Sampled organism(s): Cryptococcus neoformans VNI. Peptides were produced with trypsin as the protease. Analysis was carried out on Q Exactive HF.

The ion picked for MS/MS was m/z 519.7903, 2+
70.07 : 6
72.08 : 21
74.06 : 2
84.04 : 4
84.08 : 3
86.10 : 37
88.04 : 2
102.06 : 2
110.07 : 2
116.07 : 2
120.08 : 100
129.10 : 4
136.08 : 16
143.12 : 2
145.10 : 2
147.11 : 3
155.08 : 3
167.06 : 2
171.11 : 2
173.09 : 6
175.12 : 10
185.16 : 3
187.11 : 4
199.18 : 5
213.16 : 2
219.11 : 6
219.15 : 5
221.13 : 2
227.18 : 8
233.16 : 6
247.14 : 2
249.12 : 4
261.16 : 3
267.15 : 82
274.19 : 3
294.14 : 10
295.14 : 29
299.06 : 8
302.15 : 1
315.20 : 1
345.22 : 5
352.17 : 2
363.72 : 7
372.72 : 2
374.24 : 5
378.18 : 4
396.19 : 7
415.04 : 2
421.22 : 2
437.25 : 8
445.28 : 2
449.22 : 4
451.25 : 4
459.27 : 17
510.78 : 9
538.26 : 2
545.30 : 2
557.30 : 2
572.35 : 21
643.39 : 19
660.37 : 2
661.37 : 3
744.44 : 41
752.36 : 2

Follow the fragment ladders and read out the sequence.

The 2+ precursor at m/z 519.7903 corresponds to a neutral mass of 1037.566 Da.

Take water plus a proton (19.018) as the start and read the y series from the C-terminus:
y1 175.12: +156.10 = R
y2 274.19: +99.07 = V
y3 345.22: +71.03 = A
y4 459.27: +114.05 = N
y5 572.35: +113.08 = L/I
y6 643.39: +71.04 = A
y7 744.44: +101.05 = T
Between the last y ion and the whole peptide (MH+): 294.13 = a gap consistent with F + F

Series: b; read from: N-terminus; start: a proton (1.007):
b2 295.14: +294.13 = a gap consistent with F + F
b3 396.19: +101.05 = T

Partial sequence: [294.13 Da]TALNAVR. I and L are not distinguished.

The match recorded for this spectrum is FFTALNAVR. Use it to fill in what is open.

294.13 Da is FF, whose residues add up to 294.137.
Peptide mass: 1037.566 Da (calculated).

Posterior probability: 0.99
Fragment assignments: Imm-F 120.08 | a_2 267.15 | y_7 744.44 | Imm-L/I 86.10 | b_2 295.14 | Imm-V 72.08 | y_5 572.35 | y_6 643.39 | y_4 459.27 | y_1 175.12 | parent-H2O++ 510.78 | y_8-H2O++ 437.25 | b_3 396.19 | y_7-H2O++ 363.72 | internal-TA 173.09 | y_3 345.22 | internal-FT 249.12 | b_3-H2O 378.18 | b_4-H2O 449.22 | internal-TA-H2O 155.08 | y_2 274.19 | internal-TA-CO 145.10 | internal-AV-CO 143.12 | Imm-T 74.06 | internal-AV 171.11 | internal-FT-CO 221.13 | y_7++ 372.72